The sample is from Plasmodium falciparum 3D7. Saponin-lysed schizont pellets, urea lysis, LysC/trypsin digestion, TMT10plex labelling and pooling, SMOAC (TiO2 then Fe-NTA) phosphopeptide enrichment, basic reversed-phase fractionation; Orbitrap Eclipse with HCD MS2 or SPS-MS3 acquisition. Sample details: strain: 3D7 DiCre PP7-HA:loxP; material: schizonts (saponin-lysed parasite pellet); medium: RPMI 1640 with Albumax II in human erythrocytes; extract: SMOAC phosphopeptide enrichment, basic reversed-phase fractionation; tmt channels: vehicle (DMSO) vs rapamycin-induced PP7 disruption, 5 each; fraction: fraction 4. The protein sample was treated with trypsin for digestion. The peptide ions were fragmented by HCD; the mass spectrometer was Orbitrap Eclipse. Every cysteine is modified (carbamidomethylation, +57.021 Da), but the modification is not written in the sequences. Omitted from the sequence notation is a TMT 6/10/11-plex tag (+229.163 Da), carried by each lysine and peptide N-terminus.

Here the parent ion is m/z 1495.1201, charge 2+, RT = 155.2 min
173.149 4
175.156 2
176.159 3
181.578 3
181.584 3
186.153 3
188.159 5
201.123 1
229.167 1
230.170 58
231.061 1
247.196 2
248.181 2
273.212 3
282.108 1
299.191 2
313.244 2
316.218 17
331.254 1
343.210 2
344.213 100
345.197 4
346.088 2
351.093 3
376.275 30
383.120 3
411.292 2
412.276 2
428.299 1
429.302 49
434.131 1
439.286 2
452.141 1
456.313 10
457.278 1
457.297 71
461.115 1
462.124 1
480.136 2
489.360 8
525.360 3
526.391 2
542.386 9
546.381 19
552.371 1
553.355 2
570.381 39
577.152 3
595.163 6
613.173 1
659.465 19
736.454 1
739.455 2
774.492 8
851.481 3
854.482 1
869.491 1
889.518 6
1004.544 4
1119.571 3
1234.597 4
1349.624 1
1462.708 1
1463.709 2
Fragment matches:
y1: 376.28
y2: 489.36
y3: 546.38
y4: 659.47
y5: 774.49
y6: 889.52
y7: 1004.54
y8: 1119.57
y9: 1234.60
y10: 1349.62
y11: 1462.71
b1: 344.21
b2: 457.30
b3: 570.38
b2-H2O: 439.29
b3-H2O: 552.37
b3-NH3: 553.36
b5-H3PO4: 736.45
b6-H3PO4: 851.48
a1: 316.22
a2: 429.30
a3: 542.39
internal DD: 231.06
internal DDD: 346.09
internal DDDD: 461.12
intact tag: 230.17
y11 13C: 1463.71
Rank 1: NILPS[Phospho]DS[Phospho]S[Phospho]EDLDDDDDDLGLK - about even
Precursor neutral mass: 2988.226 Da